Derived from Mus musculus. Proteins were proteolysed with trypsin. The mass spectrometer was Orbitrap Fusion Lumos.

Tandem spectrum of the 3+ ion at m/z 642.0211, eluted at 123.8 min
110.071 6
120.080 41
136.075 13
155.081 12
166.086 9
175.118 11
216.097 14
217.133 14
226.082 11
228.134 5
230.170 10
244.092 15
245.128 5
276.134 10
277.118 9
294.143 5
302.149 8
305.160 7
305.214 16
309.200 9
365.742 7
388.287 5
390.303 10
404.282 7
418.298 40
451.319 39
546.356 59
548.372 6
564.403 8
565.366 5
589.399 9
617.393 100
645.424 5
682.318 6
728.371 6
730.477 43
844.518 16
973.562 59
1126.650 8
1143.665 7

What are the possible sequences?
[TMTpro]-IQAINEIGVGPFSQF
ID confidence: firm, 99%

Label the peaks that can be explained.
120.080 = imm. F, 155.081 = int. GP, 166.086 = y1, 216.097 = int. SQ, 217.133 = int. PF-28, 226.082 = int. NE-18, 228.134 = int. IN, 244.092 = int. NE, 245.128 = int. PF, 276.134 = y2-18, 277.118 = y2-17, 294.143 = y2, 302.149 = int. GPF, 305.214 = intact tag, 390.303 = a1, 418.298 = b1, 546.356 = b2, 589.399 = a3, 617.393 = b3, 682.318 = y6, 730.477 = b4, 844.518 = b5, 973.562 = b6, 1126.650 = b8-17, 1143.665 = b8

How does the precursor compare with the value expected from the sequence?
Calculation gives m/z 642.0215, hence an error of -0.6 ppm.

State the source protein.
Fibronectin type III domain-containing protein 3B (Fndc3b, Q6NWW9), residues 938 to 952.

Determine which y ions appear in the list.
y1, y2 and y6.